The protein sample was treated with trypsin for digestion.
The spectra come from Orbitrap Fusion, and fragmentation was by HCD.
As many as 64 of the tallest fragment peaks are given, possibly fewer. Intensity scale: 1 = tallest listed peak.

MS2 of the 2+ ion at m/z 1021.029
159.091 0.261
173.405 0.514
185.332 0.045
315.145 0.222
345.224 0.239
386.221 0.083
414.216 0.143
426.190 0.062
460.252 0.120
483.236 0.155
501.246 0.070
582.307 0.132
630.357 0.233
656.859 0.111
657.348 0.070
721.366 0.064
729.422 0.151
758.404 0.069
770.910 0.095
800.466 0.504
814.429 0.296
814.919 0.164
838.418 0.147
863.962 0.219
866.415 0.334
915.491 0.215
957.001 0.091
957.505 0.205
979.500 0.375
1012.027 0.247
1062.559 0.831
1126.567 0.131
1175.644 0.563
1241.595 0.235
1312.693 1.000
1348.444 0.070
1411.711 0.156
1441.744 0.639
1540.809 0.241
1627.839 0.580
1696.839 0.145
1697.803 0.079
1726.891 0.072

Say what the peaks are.
345.224	y3
460.252	y4
630.357	y6
729.422	y7
800.466	y8
915.491	y9
1062.559	y10
1175.644	y11
1312.693	y12
656.859	y12++
1441.744	y13
1540.809	y14
770.910	y14++
1627.839	y15
814.429	y15++
863.962	y16++
957.001	y17++
315.145	b3
414.216	b4
501.246	b5
866.415	b8
979.500	b9
1126.567	b10
1241.595	b11
1411.711	b13
1696.839	b16
483.236	b5-H2O
582.307	b6-H2O
386.221	a4
838.418	a8
1012.027	p-H2O++
159.091	imm(W)
957.505	y17++ M+1

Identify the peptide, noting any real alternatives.
GAWVSVEHLFDAVGIDVAR
Assignment confidence: 0.99

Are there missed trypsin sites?
No site was missed.

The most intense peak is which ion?
The annotation at m/z 1312.693 is y12, which stands for the last 12 residues (HLFDAVGIDVAR), charge 1+.